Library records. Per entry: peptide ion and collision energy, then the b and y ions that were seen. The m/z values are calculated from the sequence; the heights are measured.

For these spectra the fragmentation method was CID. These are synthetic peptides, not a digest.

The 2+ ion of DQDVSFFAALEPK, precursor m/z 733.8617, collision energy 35
244.093 [0.43] b2+
244.166 [0.43] y2+
359.120 [0.12] b3+
373.208 [0.33] y3+
388.221 [0.02] y7++
458.188 [0.30] b4+
486.292 [0.21] y4+
505.271 [0.04] y9++
545.220 [0.18] b5+
554.805 [0.09] y10++
557.329 [0.21] y5+
612.319 [0.08] y11++
628.366 [0.34] y6+
676.348 [0.14] y12++
692.289 [0.16] b6+
775.435 [0.28] y7+
839.357 [0.06] b7+
910.394 [0.13] b8+
922.503 [0.52] y8+
1009.535 [1.00] y9+
1094.515 [0.29] b10+
1108.604 [0.15] y10+
1223.558 [0.53] b11+
1223.631 [0.53] y11+
1320.611 [0.13] b12+

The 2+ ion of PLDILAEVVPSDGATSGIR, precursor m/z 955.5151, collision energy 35
288.203 [0.01] y2+
326.171 [0.08] b3+
345.224 [0.01] y3+
432.215 [0.02] y9++
432.257 [0.02] y4+
439.255 [0.09] b4+
480.741 [0.01] y10++
530.275 [0.01] y11++
533.304 [0.03] y5+
552.339 [0.12] b5+
604.341 [0.02] y6+
623.376 [0.14] b6+
644.331 [0.02] y13++
661.363 [0.51] y7+
736.391 [0.01] y15++
752.419 [0.37] b7+
776.390 [0.10] y8+
851.487 [1.00] b8+
863.422 [0.07] y9+
906.989 [0.01] y18++
950.556 [0.01] b9+
960.474 [0.31] y10+
1047.609 [0.04] b10+
1059.543 [0.93] y11+
1134.641 [0.02] b11+
1158.611 [0.32] y12+
1249.667 [0.06] b12+
1287.654 [0.26] y13+
1306.689 [0.01] b13+
1358.691 [0.25] y14+
1377.726 [0.02] b14+
1471.775 [0.07] y15+
1478.774 [0.02] b15+
1565.806 [0.01] b16+
1584.859 [0.01] y16+
1622.827 [0.01] b17+
1699.886 [0.01] y17+
1735.911 [0.03] b18+
1812.970 [0.01] y18+

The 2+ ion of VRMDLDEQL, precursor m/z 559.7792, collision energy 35
256.177 [0.06] b2+
260.160 [0.10] y2+
308.168 [0.01] b5++
365.681 [0.03] b6++
387.217 [0.02] b3+
389.203 [0.04] y3+
430.203 [0.31] b7++
494.232 [1.00] b8++
502.244 [0.07] b4+
504.230 [0.08] y4+
510.245 [0.01] y8++
615.328 [0.26] b5+
617.314 [0.02] y5+
730.355 [0.26] b6+
732.341 [0.03] y6+
859.398 [0.33] b7+
863.382 [0.06] y7+
987.456 [0.23] b8+
1019.483 [0.01] y8+

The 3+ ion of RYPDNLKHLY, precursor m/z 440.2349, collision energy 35
182.081 [0.31] y1+
209.116 [0.01] b3++
266.629 [0.01] b4++
280.663 [0.01] y4++
295.165 [0.20] y2+
320.172 [0.06] b2+
323.651 [0.01] b5++
337.205 [0.03] y5++
380.193 [0.05] b6++
394.227 [0.33] y6++
417.224 [0.01] b3+
432.224 [0.12] y3+
444.240 [0.01] b7++
500.267 [0.01] y8++
512.770 [0.36] b8++
532.251 [0.34] b4+
560.319 [0.26] y4+
569.312 [1.00] b9++
581.798 [0.02] y9++
646.294 [0.11] b5+
673.403 [0.03] y5+
759.378 [0.04] b6+
787.446 [0.01] y6+
887.473 [0.10] b7+
902.473 [0.01] y7+
999.526 [0.01] y8+
1024.532 [0.01] b8+

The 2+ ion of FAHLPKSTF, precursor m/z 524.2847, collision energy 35
166.086 [0.04] y1+
219.113 [0.01] b2+
235.132 [0.01] b4++
267.134 [0.03] y2+
283.658 [0.01] b5++
290.160 [0.01] y5++
347.705 [0.01] b6++
354.166 [0.01] y3+
356.172 [0.24] b3+
391.221 [0.01] b7++
415.232 [1.00] y7++
441.745 [0.25] b8++
450.751 [0.15] y8++
469.256 [0.30] b4+
482.261 [0.03] y4+
566.309 [0.02] b5+
579.314 [0.53] y5+
692.398 [0.24] y6+
694.404 [0.05] b6+
781.436 [0.02] b7+
829.457 [0.04] y7+
882.483 [0.07] b8+
900.494 [0.01] y8+

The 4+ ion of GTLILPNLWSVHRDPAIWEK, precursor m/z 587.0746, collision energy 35
272.160 [0.50] b3+
276.155 [0.03] y2+
288.163 [0.03] y4++
372.208 [0.19] y6++
384.537 [0.03] y9+++
385.245 [1.00] b4+
417.560 [0.04] y10+++
446.570 [0.19] y11+++
462.235 [0.10] y3+
498.329 [0.85] b5+
507.772 [0.09] y8++
508.597 [0.53] y12+++
575.319 [0.23] y4+
576.301 [0.34] y9++
590.993 [0.01] b16+++
595.381 [0.01] b6+
625.836 [0.22] y10++
628.688 [0.03] b17+++
666.377 [0.25] b12++
669.352 [0.93] y11++
709.424 [0.04] b7+
733.729 [0.11] b19+++
743.409 [0.90] y6+
744.428 [0.43] b13++
762.391 [0.89] y12++
763.423 [0.37] y19+++
801.941 [0.04] b14++
818.933 [0.11] y13++
822.508 [0.04] b8+
850.468 [0.02] b15++
858.436 [0.02] y7+
875.955 [0.07] y14++
885.986 [0.01] b16++
924.481 [0.95] y15++
942.528 [0.01] b17++
981.023 [0.11] y16++
1008.588 [0.01] b9+
1035.568 [0.01] b18++
1151.596 [0.01] y9+
1194.688 [0.01] b11+
1250.664 [0.01] y10+

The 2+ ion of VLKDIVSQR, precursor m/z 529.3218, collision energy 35
175.119 [0.02] y1+
213.160 [0.03] b2+
245.143 [0.01] y4++
285.186 [0.01] b5++
303.178 [0.02] y2+
334.721 [0.01] b6++
341.255 [0.03] b3+
359.198 [0.01] y6++
378.237 [0.01] b7++
390.210 [0.18] y3+
423.246 [1.00] y7++
442.266 [0.01] b8++
456.282 [0.15] b4+
479.788 [0.21] y8++
489.278 [0.24] y4+
569.366 [0.09] b5+
602.362 [0.24] y5+
668.434 [0.08] b6+
717.389 [0.63] y6+
755.466 [0.01] b7+
845.484 [0.24] y7+
883.525 [0.01] b8+
958.568 [0.01] y8+

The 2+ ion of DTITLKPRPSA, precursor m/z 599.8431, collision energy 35
177.087 [0.01] y2+
217.082 [0.03] b2+
264.150 [0.01] y5++
274.140 [0.03] y3+
328.198 [0.02] y6++
330.166 [0.04] b3+
384.740 [0.02] y7++
385.226 [0.02] b7++
430.241 [0.02] y4+
431.214 [0.14] b4+
435.264 [0.23] y8++
463.277 [0.03] b8++
491.806 [0.26] y9++
511.803 [0.01] b9++
527.294 [1.00] y5+
542.330 [0.46] y10++
544.298 [0.04] b5+
555.319 [0.05] b10++
655.389 [0.52] y6+
672.393 [0.01] b6+
768.473 [0.28] y7+
769.445 [0.09] b7+
869.520 [0.33] y8+
925.547 [0.06] b8+
982.604 [0.03] y9+

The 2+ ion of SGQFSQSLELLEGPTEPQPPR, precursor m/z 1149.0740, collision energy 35
369.224 [0.07] y3+
420.188 [0.01] b4+
497.283 [0.01] y4+
507.220 [0.01] b5+
554.275 [0.01] y10++
594.336 [0.33] y5+
635.278 [0.02] b6+
667.359 [0.02] y12++
722.310 [0.02] b7+
723.378 [0.07] y6+
788.422 [0.01] y14++
824.426 [0.02] y7+
831.938 [0.02] y15++
835.394 [0.04] b8+
921.479 [0.36] y8+
939.484 [0.01] y17++
964.437 [0.08] b9+
978.500 [1.00] y9+
1013.018 [0.01] y18++
1077.521 [0.17] b10+
1105.558 [0.03] y20++
1107.543 [0.49] y10+
1190.605 [0.18] b11+
1220.627 [0.27] y11+
1319.648 [0.44] b12+
1333.711 [0.20] y12+
1376.669 [0.18] b13+
1462.754 [0.12] y13+
1473.722 [0.01] b14+
1574.770 [0.05] b15+
1575.838 [0.07] y14+
1662.870 [0.06] y15+
1703.812 [0.21] b16+
1790.928 [0.02] y16+
1800.865 [0.01] b17+
1877.960 [0.01] y17+
1928.924 [0.15] b18+

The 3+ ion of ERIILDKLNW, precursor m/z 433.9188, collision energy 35
200.121 [0.01] b3++
205.097 [0.47] y1+
256.663 [0.19] b4++
286.151 [0.02] b2+
313.205 [0.46] b5++
319.140 [0.09] y2+
338.177 [0.07] y5++
370.719 [0.06] b6++
394.719 [0.41] y6++
399.235 [0.22] b3+
451.261 [0.01] y7++
491.308 [0.09] b8++
507.803 [0.01] y8++
512.319 [0.66] b4+
548.330 [1.00] b9++
560.319 [0.10] y4+
585.853 [0.07] y9++
625.403 [0.06] b5+
675.346 [0.90] y5+
740.430 [0.03] b6+
788.430 [0.30] y6+
868.525 [0.01] b7+